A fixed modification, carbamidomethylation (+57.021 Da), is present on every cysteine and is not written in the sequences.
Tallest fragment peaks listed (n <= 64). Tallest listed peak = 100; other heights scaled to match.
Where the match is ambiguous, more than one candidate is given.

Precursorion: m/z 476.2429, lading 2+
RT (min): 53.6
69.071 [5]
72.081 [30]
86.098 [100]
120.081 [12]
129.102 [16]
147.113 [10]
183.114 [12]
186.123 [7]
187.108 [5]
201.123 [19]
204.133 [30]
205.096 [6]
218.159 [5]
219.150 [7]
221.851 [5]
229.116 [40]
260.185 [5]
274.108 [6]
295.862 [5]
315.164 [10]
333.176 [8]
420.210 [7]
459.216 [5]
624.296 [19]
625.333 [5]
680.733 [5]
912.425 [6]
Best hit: IDVFGSEGK
Est. probability: 99%
Not ruled out: none
Elemental formula: C42H66N10O15; Mass error: +0.4 ppm; Matched intensity: 83%; Bonds covered: 6 of 8; Source protein: Fructose-bisphosphate aldolase (fba, P0A4S1)
Peak annotations: 72.081 is V immonium | 86.098 is L/I immonium | 120.081 is F immonium | 129.102 is y1-H2O | 147.113 is y1 | 186.123 is y2-H2O | 187.108 is y2-NH3 | 201.123 is a2 | 204.133 is y2 | 205.096 is int. FG | 229.116 is b2 | 315.164 is y3-H2O | 333.176 is y3 | 420.210 is y4 | 459.216 is y5-H2O | 624.296 is y6

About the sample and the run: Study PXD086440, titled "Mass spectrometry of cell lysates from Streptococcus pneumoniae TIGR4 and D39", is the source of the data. The study covers Streptococcus pneumoniae TIGR4 and Streptococcus pneumoniae D39. The proteins were cleaved with trypsin. Instrument for these spectra: Q Exactive HF.